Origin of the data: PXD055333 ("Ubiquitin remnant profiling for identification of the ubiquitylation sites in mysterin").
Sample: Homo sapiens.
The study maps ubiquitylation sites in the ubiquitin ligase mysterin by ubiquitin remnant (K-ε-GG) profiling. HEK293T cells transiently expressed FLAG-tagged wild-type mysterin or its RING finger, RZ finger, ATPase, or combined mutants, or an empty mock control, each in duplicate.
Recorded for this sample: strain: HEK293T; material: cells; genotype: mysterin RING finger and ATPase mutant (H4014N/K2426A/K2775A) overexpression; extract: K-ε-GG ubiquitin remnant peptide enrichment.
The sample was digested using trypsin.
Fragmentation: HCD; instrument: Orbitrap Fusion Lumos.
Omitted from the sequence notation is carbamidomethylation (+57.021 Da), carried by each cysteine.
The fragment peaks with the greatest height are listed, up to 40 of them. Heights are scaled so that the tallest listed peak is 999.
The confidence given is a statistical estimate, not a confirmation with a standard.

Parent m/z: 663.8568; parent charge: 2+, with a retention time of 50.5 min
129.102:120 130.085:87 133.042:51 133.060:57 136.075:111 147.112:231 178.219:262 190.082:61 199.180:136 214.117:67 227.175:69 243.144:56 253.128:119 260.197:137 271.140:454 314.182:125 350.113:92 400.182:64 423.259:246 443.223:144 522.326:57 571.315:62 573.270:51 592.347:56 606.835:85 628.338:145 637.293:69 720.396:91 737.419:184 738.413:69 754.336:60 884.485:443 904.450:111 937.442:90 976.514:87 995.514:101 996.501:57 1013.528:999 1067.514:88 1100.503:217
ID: AK[GG]EFTNVYIK
Conf.: 0.99
Modifications: a diglycine remnant of ubiquitin on K2
Theoretical neutral mass: 1325.6980 Da
Bond coverage: 8 of 9
Observed mass: 1325.699 Da
Residues whose order the peaks leave open: T5-N6
Marked peaks:
147.112: y1
260.197: y2
423.259: y3
522.326: y4
737.419: y6
884.485: y7
1013.528: y8
628.338: y9(2+)
314.182: b2
443.223: b3
904.450: b7
1067.514: b8
129.102: y1-H2O
130.085: y1-NH3
720.396: y6-NH3
995.514: y8-H2O
996.501: y8-NH3
573.270: b4-NH3
214.117: NV internal
136.075: imm Y